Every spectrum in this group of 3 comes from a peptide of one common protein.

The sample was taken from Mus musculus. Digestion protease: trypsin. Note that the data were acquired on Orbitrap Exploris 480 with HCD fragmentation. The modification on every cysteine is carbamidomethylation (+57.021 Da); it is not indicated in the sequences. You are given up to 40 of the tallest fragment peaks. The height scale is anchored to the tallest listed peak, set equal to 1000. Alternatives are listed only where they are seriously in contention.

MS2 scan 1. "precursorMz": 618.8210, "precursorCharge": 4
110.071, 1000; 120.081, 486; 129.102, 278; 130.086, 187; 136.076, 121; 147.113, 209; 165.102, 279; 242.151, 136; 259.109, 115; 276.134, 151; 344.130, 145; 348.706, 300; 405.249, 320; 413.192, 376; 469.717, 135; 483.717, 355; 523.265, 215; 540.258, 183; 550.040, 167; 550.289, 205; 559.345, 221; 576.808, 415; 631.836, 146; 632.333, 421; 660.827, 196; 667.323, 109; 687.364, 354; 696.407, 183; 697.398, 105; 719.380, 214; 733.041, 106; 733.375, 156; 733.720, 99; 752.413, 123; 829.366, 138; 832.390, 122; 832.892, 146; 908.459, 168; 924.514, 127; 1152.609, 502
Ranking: {"FQHPSTMHILQPMDIHVELAK": "99%"}
Interpreted peaks:
- 147.113: y1 +K
- 559.345: y5
- 696.407: y6 +H
- 348.706: y6 2+
- 405.249: y7 2+ +I
- 924.514: y8 +D
- 1152.609: y10 +PM
- 576.808: y10 2+
- 687.364: y18 3+
- 733.041: y19 3+ +H
- 550.040: y19 4+
- 276.134: b2 +FQ
- 413.192: b3 +H
- 829.366: b7
- 483.717: b8 2+ +H
- 540.258: b9 2+ +I
- 660.827: b11 2+ +LQ
- 832.390: b14 2+ +PMD
- 129.102: y1-H2O
- 130.086: y1-NH3
- 631.836: y11-H2O 2+
- 259.109: b2-NH3
- 242.151: int. LQ
- 344.130: int. PMD
- 667.323: int. PSTMHI
- 110.071: imm. H
- 120.081: imm. F
- 550.289: y19 4+ iso1
- 733.375: y19 3+ iso1
- 832.892: b14 2+ iso1

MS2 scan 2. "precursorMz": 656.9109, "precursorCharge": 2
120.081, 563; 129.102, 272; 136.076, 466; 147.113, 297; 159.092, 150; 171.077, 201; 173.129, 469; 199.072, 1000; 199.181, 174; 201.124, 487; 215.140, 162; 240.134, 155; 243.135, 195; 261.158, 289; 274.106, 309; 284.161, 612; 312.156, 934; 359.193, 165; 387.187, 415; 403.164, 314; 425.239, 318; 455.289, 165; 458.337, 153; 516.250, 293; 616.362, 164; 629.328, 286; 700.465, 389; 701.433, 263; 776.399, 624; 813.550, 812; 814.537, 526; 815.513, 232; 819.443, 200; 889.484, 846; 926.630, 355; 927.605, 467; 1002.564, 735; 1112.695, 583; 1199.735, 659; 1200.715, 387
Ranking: {"ISGEIIELVLVK": "99%"}
Interpreted peaks:
- 147.113: y1 +K
- 458.337: y4 +VLV
- 700.465: y6 +EL
- 813.550: y7 +I
- 926.630: y8 +I
- 1112.695: y10 +GE
- 1199.735: y11 +S
- 201.124: b2 +IS
- 387.187: b4 +GE
- 129.102: y1-H2O
- 240.134: b3-H2O
- 173.129: a2
- 359.193: a4
- 274.106: int. SGE
- 455.289: int. IELV

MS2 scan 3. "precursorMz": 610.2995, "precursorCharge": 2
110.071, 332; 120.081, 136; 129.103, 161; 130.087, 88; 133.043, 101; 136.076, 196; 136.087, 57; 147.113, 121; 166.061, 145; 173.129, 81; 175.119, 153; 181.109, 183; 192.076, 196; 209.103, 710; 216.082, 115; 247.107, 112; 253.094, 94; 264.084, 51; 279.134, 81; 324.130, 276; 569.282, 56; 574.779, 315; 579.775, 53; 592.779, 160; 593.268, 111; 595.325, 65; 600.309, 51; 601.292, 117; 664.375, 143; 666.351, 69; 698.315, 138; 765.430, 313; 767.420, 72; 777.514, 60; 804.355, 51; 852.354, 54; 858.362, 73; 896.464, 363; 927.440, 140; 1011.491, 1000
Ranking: {"AHDMTAAAYLR": "99%"}
Interpreted peaks:
- 175.119: y1 +R
- 664.375: y6
- 765.430: y7 +T
- 896.464: y8 +M
- 1011.491: y9 +D
- 574.779: y10 2+ +H
- 209.103: b2 +AH
- 324.130: b3 +D
- 181.109: a2
- 601.292: precursor-H2O 2+
- 253.094: int. HD
- 110.071: imm. H
- 136.076: imm. Y

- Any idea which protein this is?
  Intermembrane lipid transfer protein VPS13C (Vps13c, Q8BX70).